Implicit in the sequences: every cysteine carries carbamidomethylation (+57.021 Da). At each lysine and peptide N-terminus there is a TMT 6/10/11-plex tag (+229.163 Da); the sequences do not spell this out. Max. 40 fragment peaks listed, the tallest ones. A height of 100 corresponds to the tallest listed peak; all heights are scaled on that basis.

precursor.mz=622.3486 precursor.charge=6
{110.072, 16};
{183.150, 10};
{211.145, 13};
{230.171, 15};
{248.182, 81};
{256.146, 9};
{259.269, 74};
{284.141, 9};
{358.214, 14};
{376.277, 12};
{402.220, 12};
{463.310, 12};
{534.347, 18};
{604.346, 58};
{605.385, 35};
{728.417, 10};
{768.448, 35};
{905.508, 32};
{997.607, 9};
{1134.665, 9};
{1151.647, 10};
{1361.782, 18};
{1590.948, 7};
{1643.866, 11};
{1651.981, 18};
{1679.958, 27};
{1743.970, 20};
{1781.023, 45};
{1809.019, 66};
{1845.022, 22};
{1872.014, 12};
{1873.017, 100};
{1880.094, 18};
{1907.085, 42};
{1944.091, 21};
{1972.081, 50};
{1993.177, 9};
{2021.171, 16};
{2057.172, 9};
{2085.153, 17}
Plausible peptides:
- EKQAP[Oxidation]AIDEDTISVLIDRINQVTQNSK (very low, 30%)
- SMMMQKAMKNTNLPLAFETVIGAGTK (very low, 20%)
More than one peptide fits the precursor and some of the fragments.
Measured neutral mass: 3728.048 Da
What each peak is, assuming the first:
376.277: y1
463.310: y2
905.508: y6
1944.091: y15
2057.172: y16
1873.017: b13
1972.081: b14
2085.153: b15
230.171: whole tag

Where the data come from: The biological source of the sample is Bacillus subtilis PY79. Recorded for this sample: strain: PY79; material: mature spores; extract: high pH reversed-phase peptide fraction; fraction: 8. Digestion enzyme: trypsin. The instrument used was Orbitrap Fusion.